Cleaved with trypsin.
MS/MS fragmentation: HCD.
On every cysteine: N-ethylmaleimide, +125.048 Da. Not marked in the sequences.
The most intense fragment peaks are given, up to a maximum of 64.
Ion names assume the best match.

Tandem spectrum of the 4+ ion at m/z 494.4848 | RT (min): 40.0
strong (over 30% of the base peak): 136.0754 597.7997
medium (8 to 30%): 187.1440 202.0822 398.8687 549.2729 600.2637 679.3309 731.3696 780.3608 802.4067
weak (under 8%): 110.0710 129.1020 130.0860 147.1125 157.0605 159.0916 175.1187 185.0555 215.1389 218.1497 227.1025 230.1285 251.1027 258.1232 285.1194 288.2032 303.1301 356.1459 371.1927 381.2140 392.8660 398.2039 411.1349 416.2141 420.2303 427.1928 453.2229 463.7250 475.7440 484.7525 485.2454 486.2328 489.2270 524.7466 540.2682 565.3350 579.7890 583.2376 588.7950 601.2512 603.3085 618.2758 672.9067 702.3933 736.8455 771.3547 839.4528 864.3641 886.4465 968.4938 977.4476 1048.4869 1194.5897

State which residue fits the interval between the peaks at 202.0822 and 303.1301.
Observed difference: 101.0479. Matching residue: threonine (T). Residue mass: 101.0477.

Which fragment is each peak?
y_1 (147.1125), y_2 (218.1497), y_5 (565.3350), y_6 (702.3933), y_7 (839.4528), y_7²⁺ (420.2303), y_8 (968.4938), y_8²⁺ (484.7525), y_9²⁺ (549.2729), y_10 (1194.5897), y_10²⁺ (597.7997), y_10³⁺ (398.8687), y_11²⁺ (679.3309), y_11³⁺ (453.2229), y_12²⁺ (736.8455), y_13²⁺ (780.3608), b_2 (202.0822), b_3 (303.1301), b_4 (416.2141), b_6 (618.2758), y_1-H2O (129.1020), y_1-NH3 (130.0860), y_8-H2O²⁺ (475.7440), y_9-H2O²⁺ (540.2682), y_10-H2O²⁺ (588.7950), y_13-H2O²⁺ (771.3547), b_2-NH3 (185.0555), b_3-H2O (285.1194), b_4-H2O (398.2039), b_6-H2O (600.2637), b_6-NH3 (601.2512), internal TL-CO (187.1440), internal TL (215.1389), internal PE (227.1025), internal PEE (356.1459), Imm-H (110.0710), Imm-Y (136.0754)

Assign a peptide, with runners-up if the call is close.
SNTLSDYPEEHHSFIAK
ID confidence: firm
Could also be: none close

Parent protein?
BY PROTMAP: gi|472587780|gb|EMS25276.1| chromatin assembly factor 1 subunit A [Rhodosporidium toruloides NP11] gi|647398840|emb|CDR43074.1| RHTO0S07e07866g1_1 [Rhodosporidium toruloides] (FGENESH: predicted gene_7.257, A0A0K3CLD5, Rhodotorula toruloides), residues 178 to 194 (other genes whose proteins hold it: 1).